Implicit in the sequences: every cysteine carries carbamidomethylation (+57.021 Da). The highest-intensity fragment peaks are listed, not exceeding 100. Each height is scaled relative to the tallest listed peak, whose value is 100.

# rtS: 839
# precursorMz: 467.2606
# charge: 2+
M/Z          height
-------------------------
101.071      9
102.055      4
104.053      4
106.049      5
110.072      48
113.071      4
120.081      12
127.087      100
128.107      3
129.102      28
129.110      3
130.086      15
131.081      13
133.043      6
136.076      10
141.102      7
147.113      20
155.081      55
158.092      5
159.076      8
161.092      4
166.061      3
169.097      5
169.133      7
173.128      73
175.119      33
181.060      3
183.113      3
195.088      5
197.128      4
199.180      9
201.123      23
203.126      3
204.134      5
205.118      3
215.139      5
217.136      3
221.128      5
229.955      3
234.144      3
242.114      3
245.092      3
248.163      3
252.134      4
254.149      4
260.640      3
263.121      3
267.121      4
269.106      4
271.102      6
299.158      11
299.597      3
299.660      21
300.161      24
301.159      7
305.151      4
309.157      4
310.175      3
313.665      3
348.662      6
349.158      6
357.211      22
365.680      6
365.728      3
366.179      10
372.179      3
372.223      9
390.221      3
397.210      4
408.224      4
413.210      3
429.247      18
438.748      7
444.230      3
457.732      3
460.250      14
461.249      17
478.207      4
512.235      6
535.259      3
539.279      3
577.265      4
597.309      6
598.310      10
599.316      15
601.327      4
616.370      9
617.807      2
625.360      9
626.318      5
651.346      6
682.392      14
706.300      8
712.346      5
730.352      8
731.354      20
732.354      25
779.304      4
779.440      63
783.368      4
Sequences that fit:
1. GPPGPVGPAGK [0.99]
Modified residues: none; Formula: C42H68N12O12; Calculated monoisotopic mass: 932.5080 Da; Error: -1.4 ppm; Intensity explained: 34%; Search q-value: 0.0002; Neutral mass: 932.507 Da; Stretches of unproven order: P5-V6, P8-A9
Ion assignments:
mz,ion
127.087,a2
129.102,y1-H2O
130.086,y1-NH3
147.113,y1
155.081,b2
204.134,y2
252.134,b3
254.149,internal-GPV
309.157,b4
372.223,y4
390.221,y9++
408.224,internal-PGPVG
429.247,y5
438.748,y10++
625.360,y7
682.392,y8
779.440,y9

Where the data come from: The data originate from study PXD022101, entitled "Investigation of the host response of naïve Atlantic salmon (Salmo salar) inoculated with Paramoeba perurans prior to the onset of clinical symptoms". The sample was taken from Salmo salar. The sample: material: blood serum. Proteolysis was carried out with trypsin. The measurements used Q Exactive as the mass spectrometer and HCD for fragmentation.